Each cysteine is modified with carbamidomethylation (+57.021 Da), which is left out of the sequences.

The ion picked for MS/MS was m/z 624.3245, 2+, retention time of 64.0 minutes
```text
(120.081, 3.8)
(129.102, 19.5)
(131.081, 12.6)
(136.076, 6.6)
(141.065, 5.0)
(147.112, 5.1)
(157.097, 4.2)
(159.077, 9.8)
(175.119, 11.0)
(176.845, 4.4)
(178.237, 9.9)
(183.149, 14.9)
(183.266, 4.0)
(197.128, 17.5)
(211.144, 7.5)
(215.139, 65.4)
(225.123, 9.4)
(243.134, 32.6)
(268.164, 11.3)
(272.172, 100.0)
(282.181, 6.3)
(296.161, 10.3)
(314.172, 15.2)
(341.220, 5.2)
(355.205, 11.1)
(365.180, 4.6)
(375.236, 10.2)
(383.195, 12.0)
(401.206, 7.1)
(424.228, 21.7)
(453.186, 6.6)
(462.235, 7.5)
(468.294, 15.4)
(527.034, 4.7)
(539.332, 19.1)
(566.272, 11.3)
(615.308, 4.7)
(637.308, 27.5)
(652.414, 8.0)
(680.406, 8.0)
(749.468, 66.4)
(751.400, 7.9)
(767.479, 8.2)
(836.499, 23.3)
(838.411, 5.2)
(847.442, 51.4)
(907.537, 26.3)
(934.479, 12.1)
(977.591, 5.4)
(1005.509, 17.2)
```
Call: ELASPLALT(ph)PR
Probability: 99%
Modified residues: phosphorylation on T9 | Elemental formula: C52H91N14O19P | Theoretical neutral mass: 1246.6323 Da | Precursor mass error: +1.8 ppm | Matched intensity: 81% | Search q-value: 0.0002 | Source protein: Nuclear pore membrane glycoprotein 210 (Nup210, Q9QY81) | Protein positions: 1836-1846 | Species: Mus musculus | Neutral mass: 1246.634 Da | Residues the ladder does not order: E1-L2, P5-L6
Labelled peaks: 131.08 is internal-AS-CO, 141.07 is internal-AS-H2O, 159.08 is internal-AS, 175.12 is y1, 183.15 is internal-PL-CO, 211.14 is internal-PL, 215.14 is a2, 225.12 is b2-H2O, 243.13 is b2, 272.17 is y2, 282.18 is internal-PLA, 296.16 is b3-H2O, 314.17 is b3, 355.21 is y3-H3PO4, 375.24 is y7-H3PO4++, 383.20 is b4-H2O, 401.21 is b4, 424.23 is y7++, 453.19 is y3, 468.29 is y4-H3PO4, 539.33 is y5-H3PO4, 566.27 is y4, 637.31 is y5, 652.41 is y6-H3PO4, 749.47 is y7-H3PO4, 836.50 is y8-H3PO4, 847.44 is y7, 907.54 is y9-H3PO4, 934.48 is y8, 1005.51 is y9

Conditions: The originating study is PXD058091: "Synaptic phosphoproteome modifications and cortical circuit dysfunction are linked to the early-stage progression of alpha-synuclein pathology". Sampled organism(s): Mus musculus. Conditions of this sample: strain: C57; material: sensorimotor cortex homogenate; treatment: alpha-synuclein preformed fibrils; time: 3 months post-injection; extract: phosphopeptide enrichment (PolyMAC). The peptides come from proteins digested with trypsin. Instrument: Orbitrap Fusion Lumos (fragmentation by HCD).